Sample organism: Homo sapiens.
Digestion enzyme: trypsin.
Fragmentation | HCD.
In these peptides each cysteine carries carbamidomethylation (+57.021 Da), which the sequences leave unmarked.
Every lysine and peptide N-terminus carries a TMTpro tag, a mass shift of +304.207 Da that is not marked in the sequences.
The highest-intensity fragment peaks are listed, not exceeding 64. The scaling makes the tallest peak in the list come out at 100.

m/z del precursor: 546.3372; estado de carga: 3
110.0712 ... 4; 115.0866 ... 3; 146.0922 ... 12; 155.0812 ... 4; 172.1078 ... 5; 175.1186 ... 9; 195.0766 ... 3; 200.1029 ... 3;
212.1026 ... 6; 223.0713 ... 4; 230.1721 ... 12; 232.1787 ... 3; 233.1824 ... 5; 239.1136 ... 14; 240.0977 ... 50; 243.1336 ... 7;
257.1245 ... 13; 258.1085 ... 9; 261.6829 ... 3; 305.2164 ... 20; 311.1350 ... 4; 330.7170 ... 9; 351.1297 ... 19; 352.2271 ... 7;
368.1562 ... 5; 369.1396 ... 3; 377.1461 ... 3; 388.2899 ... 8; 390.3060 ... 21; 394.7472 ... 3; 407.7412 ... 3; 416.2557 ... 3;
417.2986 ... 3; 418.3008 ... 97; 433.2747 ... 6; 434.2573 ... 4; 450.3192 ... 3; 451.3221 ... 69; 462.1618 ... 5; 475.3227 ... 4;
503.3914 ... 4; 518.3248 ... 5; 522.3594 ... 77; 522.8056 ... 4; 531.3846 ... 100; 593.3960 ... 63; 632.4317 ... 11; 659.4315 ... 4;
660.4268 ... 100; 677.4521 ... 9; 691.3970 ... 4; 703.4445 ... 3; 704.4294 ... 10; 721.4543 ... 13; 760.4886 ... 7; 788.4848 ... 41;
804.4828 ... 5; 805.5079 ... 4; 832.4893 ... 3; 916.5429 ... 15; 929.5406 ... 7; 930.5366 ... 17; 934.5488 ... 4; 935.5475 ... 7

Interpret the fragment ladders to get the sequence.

With m/z 546.3372 and charge 3+, the precursor has a neutral mass of 1635.990 Da.

y series, reading in from the C-terminus, initial value water plus a proton (19.018):
y1 451.3221: +432.3043 = K(+304.21)
y2 522.3594: +71.0373 = A
y3 593.3960: +71.0366 = A
y4 721.4543: +128.0583 = Q
Gap between the last y ion and the whole peptide (MH+): 915.54 = a stretch that the mass alone does not identify

b ladder, read from the N-terminal end, beginning with a proton (1.007):
b1 418.3008: +417.2935 = L/I with the terminal +304.21
b2 531.3846: +113.0838 = L/I
b3 660.4268: +129.0422 = E
b4 788.4848: +128.0580 = Q
b5 916.5429: +128.0581 = Q

Matched to ILEQQQAAK, 1635.981 Da calc. These steps cannot tell L from I.

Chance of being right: 99%
Annotation:
451.3221,y1
522.3594,y2
261.6829,y2++
593.3960,y3
721.4543,y4
418.3008,b1
531.3846,b2
660.4268,b3
788.4848,b4
916.5429,b5
703.4445,y4-H2O
704.4294,y4-NH3
832.4893,y5-NH3
390.3060,a1
503.3914,a2
632.4317,a3
760.4886,a4
172.1078,internal-QA-CO
200.1029,internal-QA
240.0977,internal-EQ-H2O
243.1336,internal-LE
257.1245,internal-QQ
258.1085,internal-EQ
305.2164,tag ion